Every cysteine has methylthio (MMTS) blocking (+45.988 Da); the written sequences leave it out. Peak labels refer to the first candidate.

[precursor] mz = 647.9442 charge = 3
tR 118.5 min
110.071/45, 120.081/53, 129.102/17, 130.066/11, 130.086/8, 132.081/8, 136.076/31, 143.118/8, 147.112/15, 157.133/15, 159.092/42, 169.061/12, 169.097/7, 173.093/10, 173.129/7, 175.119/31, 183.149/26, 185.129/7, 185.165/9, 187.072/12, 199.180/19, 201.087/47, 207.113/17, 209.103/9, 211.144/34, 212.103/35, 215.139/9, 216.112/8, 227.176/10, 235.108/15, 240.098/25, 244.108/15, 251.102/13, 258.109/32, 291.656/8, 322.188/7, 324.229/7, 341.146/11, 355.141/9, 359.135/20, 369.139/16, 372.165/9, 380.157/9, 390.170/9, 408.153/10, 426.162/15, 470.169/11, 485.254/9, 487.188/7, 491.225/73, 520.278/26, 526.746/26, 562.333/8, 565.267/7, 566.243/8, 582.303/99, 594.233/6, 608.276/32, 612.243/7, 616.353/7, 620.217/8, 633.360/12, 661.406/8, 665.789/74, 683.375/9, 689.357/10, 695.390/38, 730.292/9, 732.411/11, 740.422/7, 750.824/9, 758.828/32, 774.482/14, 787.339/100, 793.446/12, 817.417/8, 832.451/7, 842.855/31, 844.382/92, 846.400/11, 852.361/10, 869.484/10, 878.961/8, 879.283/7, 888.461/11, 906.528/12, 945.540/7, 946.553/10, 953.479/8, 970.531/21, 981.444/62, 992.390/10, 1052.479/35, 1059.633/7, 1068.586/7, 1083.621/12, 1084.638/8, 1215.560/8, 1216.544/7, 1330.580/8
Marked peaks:
  110.071 imm H
  120.081 imm F
  136.076 imm Y
  159.092 imm W
  169.061 b2
  173.093 internal-AE-CO
  175.119 y1
  183.149 internal-LP-CO
  187.072 internal-EG
  201.087 internal-AE
  207.113 internal-YA-CO
  209.103 internal-AH
  211.144 internal-LP
  212.103 a3
  216.112 internal-GW-CO
  235.108 internal-YA
  240.098 b3
  244.108 internal-GW
  258.109 internal-GAE
  291.656 y4^2
  322.188 y2
  341.146 a4
  359.135 internal-GWD
  369.139 b4
  372.165 internal-YAH
  408.153 b5-H2O
  426.162 b5
  485.254 y3
  491.225 y7^2
  526.746 y8^2
  582.303 y4
  594.233 b6-H2O
  608.276 y9^2
  612.243 b6
  665.789 y10^2
  695.390 y5
  758.828 y11^2
  787.339 y12^2
  842.855 y13-H2O^2
  844.382 y6
  981.444 y7
  1052.479 y8
  1330.580 y10
Sequence: [Gln->pyro-Glu]-QGAEGWDYAHCLPYFR
Match confidence: very strong, 99%
Modifications: cyclisation to pyroglutamate on the N-terminus; Intensity explained: 70%; Bonds covered: 14 of 15; Measured neutral mass: 1940.811 Da; Residues the ladder does not order: Q1-G2

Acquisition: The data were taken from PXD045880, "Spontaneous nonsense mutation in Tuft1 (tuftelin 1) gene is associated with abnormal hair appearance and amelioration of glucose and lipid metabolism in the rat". This one is from Rattus norvegicus. Recorded for this sample: strain: BXH6 recombinant inbred; material: liver; genotype: wild type. enzyme=trypsin. For these measurements the instrument was Orbitrap Exploris 480 and fragmentation was done by HCD.